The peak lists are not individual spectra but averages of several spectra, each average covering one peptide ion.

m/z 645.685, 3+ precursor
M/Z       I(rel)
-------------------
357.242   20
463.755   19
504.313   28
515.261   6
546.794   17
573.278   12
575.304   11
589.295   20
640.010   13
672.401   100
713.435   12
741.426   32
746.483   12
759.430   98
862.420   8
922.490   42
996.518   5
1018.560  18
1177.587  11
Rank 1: LKGPTMLQGSYSPAFPLK
Certainty: 90%
Chemical formula: C90H143N21O24S
Matched intensity: 83%
Bonds covered: 7 of 17
Fragment annotation: 357.242 (y_3), 504.313 (y_4), 672.401 (y_6), 759.430 (y_7), 922.490 (y_8), 741.426 (b_7), 463.755 (b_9^2), 1177.587 (y_11-17), 589.295 (y_11-17^2), 996.518 (b_10-17), 713.435 (a_7), 640.010 (p-17^3)

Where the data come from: The biological source of the sample is Zea mays. Peptide fragmentation: CID.